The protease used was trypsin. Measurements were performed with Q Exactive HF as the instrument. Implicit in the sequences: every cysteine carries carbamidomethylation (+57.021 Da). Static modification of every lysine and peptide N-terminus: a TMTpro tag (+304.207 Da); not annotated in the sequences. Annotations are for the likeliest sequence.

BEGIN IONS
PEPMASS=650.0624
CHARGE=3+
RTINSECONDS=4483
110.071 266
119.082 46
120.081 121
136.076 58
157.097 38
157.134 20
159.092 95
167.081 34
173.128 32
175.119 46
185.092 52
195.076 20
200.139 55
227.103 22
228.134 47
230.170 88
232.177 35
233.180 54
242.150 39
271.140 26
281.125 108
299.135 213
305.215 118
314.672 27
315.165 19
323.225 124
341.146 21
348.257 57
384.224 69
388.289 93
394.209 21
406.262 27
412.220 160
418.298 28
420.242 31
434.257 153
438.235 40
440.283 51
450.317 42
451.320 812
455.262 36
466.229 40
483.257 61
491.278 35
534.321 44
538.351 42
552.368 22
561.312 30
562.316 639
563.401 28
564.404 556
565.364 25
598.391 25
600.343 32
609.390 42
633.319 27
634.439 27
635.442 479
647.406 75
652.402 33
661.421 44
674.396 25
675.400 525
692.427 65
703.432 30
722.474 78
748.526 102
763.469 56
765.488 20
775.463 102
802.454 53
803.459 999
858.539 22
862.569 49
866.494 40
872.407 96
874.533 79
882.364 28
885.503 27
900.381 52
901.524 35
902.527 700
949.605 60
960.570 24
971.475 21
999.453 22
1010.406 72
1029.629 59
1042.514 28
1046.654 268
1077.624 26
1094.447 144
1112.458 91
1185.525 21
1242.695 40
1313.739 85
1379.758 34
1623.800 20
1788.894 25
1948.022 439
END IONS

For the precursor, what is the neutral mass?
It is 1947.165 Da, since (m/z − 1.00728) × 3 gives that value.

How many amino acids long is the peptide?
12 residues long.

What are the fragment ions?
157.097 (int. PS-CO) | 167.081 (int. PS-H2O) | 185.092 (int. PS) | 200.139 (int. QV-CO) | 228.134 (int. QV) | 242.150 (int. QI) | 281.125 (int. PSN-H2O) | 299.135 (int. PSN) | 305.215 (cleaved tag) | 315.165 (int. SNL) | 406.262 (a1) | 412.220 (int. QVPS) | 434.257 (b1) | 451.320 (y1) | 483.257 (int. PSNLA) | 534.321 (a2) | 562.316 (b2) | 564.404 (y2) | 635.442 (y3) | 647.406 (a3) | 675.400 (b3) | 748.526 (y4) | 775.463 (a4) | 803.459 (b4) | 862.569 (y5) | 874.533 (a5) | 885.503 (b5-NH3) | 902.527 (b5) | 949.605 (y6) | 1029.629 (y7-NH3) | 1046.654 (y7) | 1313.739 (b9)

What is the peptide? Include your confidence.
EQIQVPSNLALK
Assignment confidence: almost certain, 99%
Likely also present: SFLIWVNEEDHTR (3+), giving 175.119 (y1) | 652.402 (b3) | 765.488 (b4) | 900.381 (y7) | 999.453 (y8) | 1185.525 (y9)